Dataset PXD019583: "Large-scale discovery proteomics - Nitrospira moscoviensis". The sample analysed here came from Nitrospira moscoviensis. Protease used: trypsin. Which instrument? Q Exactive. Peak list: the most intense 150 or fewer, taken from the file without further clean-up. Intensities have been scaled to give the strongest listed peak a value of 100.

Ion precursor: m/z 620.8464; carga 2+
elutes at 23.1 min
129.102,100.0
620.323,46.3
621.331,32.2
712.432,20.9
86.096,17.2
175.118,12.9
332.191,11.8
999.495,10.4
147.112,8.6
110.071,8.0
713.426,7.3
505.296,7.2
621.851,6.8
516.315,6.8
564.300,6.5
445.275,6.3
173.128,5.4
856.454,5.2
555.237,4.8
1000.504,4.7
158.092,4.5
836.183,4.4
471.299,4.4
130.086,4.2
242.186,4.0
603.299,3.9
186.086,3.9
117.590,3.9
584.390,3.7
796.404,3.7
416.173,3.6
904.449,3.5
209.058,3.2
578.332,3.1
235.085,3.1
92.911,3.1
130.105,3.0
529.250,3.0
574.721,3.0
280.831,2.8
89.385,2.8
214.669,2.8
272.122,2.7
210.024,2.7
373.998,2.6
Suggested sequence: IKDGDPVALGQK
Assignment confidence: 0.99
Mods: none; Chemical formula: C54H93N15O18; Explained intensity: 52%; Cleavages seen: 7 of 11; From protein: DNA-directed RNA polymerase subunit beta' (rpoC, A0A0K2G9J9); Protein positions: 999-1010; Measured neutral mass: 1239.678 Da
Matched peaks: immonium L/I (86.096), y1-H2O (129.102), y1-NH3 (130.086), y1-H2O M+1 (130.105), y1 (147.112), b2 (242.186), y3 (332.191), int KDGD (416.173), y4 (445.275), y5 (516.315), b5 (529.250), y11^2+ (564.300), y7 (712.432), b8 (796.404), y10 (999.495), y10 M+1 (1000.504)